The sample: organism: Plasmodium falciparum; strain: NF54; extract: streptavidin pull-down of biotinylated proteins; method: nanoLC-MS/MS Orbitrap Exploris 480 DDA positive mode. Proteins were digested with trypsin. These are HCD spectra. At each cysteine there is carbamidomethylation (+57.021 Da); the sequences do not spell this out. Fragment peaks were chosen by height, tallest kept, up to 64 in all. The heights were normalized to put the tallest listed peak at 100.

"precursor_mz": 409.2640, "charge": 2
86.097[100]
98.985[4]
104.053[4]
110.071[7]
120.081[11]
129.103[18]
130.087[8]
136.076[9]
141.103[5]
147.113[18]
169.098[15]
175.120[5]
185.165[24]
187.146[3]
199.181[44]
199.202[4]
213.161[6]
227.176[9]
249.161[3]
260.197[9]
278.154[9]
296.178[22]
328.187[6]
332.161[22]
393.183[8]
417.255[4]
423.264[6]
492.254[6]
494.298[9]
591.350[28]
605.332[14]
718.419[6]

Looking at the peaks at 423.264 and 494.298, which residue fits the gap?
The spacing comes out at 71.034. That corresponds to alanine (A), residue mass 71.037.

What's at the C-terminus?
Residue: lysine (K).

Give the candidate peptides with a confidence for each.
LLPAYLK
Confidence: confident

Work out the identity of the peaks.
147.113 (y1), 260.197 (y2), 423.264 (y3), 494.298 (y4), 591.350 (y5), 296.178 (y5++), 227.176 (b2), 129.103 (y1-H2O), 130.087 (y1-NH3), 199.181 (a2), 141.103 (PA-CO internal), 169.098 (PA internal), 332.161 (PAY internal), 86.097 (imm L/I), 136.076 (imm Y)

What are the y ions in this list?
y1, y2, y3, y4 and y5.